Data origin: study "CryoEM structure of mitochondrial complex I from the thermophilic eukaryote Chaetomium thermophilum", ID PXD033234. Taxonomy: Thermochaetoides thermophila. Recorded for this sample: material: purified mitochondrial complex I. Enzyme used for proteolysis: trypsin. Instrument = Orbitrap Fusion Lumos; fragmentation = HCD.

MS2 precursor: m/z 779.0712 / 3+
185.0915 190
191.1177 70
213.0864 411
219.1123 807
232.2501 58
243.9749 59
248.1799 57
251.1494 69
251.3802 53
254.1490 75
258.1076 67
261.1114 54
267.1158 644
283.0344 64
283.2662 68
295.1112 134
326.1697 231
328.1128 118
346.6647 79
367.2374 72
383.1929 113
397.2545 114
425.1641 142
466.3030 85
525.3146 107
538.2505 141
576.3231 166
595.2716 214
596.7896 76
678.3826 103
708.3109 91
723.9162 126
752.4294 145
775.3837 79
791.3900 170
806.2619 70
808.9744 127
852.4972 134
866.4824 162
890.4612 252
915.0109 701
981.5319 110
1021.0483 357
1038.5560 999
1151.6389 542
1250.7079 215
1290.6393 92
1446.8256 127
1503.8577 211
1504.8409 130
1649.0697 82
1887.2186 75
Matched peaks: 1038.5560 y9 | 915.0109 y17^2 | 267.1158 a2 | 1151.6389 y10 | 213.0864 internal-PD | 1021.0483 y19^2 | 326.1697 internal-PDL | 1250.7079 y11 | 595.2716 internal-PDPDLG | 1503.8577 y14 | 185.0915 internal-PD-28 | 576.3231 y10^2 | 866.4824 y16^2 | 752.4294 y14^2 | 425.1641 internal-PDPD | 538.2505 internal-PDPDL | 295.1112 b2 | 852.4972 y7 | 1446.8256 y13 | 808.9744 y15^2 | 723.9162 y13^2 | 328.1128 internal-DPD | 397.2545 y3 | 383.1929 internal-PDLG | 981.5319 y8 | 525.3146 y4 | 466.3030 internal-PVVIG | 254.1490 internal-GPV | 251.1494 internal-HL
Leading candidate: YMPDPDLGPVVIGEDLVQHLK, probability 0.99
Calculated mass: 2334.1930 Da
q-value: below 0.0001
Source protein: Glutamyl-tRNA(Gln) amidotransferase subunit B, mitochondrial (CTHT_0000490, G0RXV1)
Precursor neutral mass: 2334.192 Da
Order taken from the database: Y1-M2, P3-D4, P9-V10, D15-V17, H19-K21